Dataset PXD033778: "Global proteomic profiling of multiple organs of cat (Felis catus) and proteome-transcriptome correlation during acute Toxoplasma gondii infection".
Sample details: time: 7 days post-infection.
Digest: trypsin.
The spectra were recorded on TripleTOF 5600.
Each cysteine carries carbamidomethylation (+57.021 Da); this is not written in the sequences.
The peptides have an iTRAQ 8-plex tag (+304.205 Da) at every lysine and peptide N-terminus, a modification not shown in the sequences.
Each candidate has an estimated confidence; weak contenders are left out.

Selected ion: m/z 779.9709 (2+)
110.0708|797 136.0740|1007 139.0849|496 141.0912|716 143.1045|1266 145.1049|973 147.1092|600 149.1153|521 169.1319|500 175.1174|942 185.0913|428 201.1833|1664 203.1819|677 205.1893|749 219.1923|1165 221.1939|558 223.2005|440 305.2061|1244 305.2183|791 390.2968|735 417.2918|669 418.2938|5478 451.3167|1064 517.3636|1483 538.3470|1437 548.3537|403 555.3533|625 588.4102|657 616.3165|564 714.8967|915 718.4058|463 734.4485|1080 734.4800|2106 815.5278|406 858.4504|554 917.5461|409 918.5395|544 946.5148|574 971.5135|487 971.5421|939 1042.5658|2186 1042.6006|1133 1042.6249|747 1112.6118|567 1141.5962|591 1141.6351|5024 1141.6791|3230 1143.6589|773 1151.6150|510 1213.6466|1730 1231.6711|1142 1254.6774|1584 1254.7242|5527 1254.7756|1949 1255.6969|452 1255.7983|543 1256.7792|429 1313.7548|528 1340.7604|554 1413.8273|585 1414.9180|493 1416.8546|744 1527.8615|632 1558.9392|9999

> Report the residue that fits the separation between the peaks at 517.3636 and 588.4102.
The separation is 71.0466, consistent with alanine (A) at residue mass 71.0371.

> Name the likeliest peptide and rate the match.
IVALNAHTFLR
Estimated confidence: 99%
Runners-up: nothing close

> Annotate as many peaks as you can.
b9-NH3 1254.72
b1 418.29
y10 1141.64
y9 1042.57
b2 517.36
y1 175.12
y8 971.54
immonium H 110.07
a1 390.30
b3 588.41
y7 858.45
b5 815.53

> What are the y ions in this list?
y1, y7, y8, y9 and y10.

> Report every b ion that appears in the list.
b1, b2, b3 and b5.